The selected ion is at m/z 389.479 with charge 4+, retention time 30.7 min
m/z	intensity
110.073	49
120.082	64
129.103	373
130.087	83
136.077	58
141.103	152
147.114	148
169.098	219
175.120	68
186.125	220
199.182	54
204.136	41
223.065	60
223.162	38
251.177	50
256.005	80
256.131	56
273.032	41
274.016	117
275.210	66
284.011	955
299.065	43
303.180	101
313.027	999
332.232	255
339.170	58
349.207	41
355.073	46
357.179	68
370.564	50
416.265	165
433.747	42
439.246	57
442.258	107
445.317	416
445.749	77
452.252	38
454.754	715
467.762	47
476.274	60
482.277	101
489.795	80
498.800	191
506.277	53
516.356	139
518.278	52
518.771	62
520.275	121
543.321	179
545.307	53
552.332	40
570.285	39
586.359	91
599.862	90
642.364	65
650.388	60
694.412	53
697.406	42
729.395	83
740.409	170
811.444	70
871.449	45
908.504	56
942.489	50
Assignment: PASTIARPNMALGKK
Est. probability: 99%
Formula: C67H119N21O19S | Matched intensity: 42% | Bonds covered: 11 of 14 | Taxon: Homo sapiens
Matched peaks:
110.073	49	?
120.082	64	?
129.103	373	y1-H2O
130.087	83	y1-NH3
136.077	58	?
141.103	152	a2
147.114	148	y1
169.098	219	b2
175.120	68	?
186.125	220	?
199.182	54	?
204.136	41	?
223.065	60	?
223.162	38	y4 2+
251.177	50	?
256.005	80	?
256.131	56	b3
273.032	41	?
274.016	117	?
275.210	66	y2
284.011	955	?
299.065	43	?
303.180	101	?
313.027	999	?
332.232	255	y3
339.170	58	b4-H2O
349.207	41	b7 2+
355.073	46	?
357.179	68	b4
370.564	50	?
416.265	165	?
433.747	42	?
439.246	57	ARPN internal
442.258	107	?
445.317	416	y4
445.749	77	b9-H2O 2+
452.252	38	b5-H2O
454.754	715	b9 2+
467.762	47	?
476.274	60	?
482.277	101	?
489.795	80	?
498.800	191	?
506.277	53	?
516.356	139	y5
518.278	52	?
518.771	62	?
520.275	121	b10 2+
543.321	179	y10 2+
545.307	53	?
552.332	40	?
570.285	39	?
586.359	91	?
599.862	90	y11 2+
642.364	65	?
650.388	60	y12 2+
694.412	53	?
697.406	42	b7
729.395	83	?
740.409	170	?
811.444	70	?
871.449	45	?
908.504	56	b9
942.489	50	?

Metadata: Sampled organism(s): Homo sapiens. Enzyme: trypsin. Fragmentation mode: HCD.